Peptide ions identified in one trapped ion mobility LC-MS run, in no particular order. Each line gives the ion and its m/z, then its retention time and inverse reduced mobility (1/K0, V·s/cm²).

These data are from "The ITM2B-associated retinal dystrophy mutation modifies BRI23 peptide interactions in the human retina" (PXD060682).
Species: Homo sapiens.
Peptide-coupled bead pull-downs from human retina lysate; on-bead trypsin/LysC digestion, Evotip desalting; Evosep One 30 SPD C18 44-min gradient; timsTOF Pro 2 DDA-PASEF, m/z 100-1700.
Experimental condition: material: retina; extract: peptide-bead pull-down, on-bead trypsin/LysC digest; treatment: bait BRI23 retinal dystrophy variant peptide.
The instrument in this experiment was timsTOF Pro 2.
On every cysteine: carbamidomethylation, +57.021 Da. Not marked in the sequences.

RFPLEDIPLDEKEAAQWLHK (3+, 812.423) RT 38.0 min; 1/K0 = 1.033
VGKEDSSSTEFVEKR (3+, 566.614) RT 9.1 min; 1/K0 = 0.843
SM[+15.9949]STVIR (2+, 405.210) RT 7.2 min; 1/K0 = 0.756
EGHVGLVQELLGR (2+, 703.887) RT 35.0 min; 1/K0 = 1.006
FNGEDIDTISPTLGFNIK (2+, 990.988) RT 38.4 min; 1/K0 = 1.176
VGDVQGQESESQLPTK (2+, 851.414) RT 12.7 min; 1/K0 = 1.063
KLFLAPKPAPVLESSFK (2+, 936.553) RT 29.8 min; 1/K0 = 1.190
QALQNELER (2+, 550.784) RT 14.3 min; 1/K0 = 0.900
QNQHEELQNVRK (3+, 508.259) RT 6.4 min; 1/K0 = 0.778
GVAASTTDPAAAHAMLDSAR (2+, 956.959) RT 20.6 min; 1/K0 = 1.207
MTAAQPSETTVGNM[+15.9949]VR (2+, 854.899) RT 20.3 min; 1/K0 = 1.078
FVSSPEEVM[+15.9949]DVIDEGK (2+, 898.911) RT 38.6 min; 1/K0 = 1.102
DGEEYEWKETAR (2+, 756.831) RT 15.0 min; 1/K0 = 1.020
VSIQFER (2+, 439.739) RT 19.4 min; 1/K0 = 0.784
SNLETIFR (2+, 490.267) RT 28.2 min; 1/K0 = 0.812
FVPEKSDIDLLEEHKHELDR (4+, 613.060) RT 24.9 min; 1/K0 = 0.863
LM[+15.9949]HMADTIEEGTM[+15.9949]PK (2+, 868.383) RT 23.6 min; 1/K0 = 1.130
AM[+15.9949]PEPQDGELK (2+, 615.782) RT 14.4 min; 1/K0 = 0.911
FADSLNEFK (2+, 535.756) RT 24.1 min; 1/K0 = 0.868
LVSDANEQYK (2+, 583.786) RT 8.9 min; 1/K0 = 0.882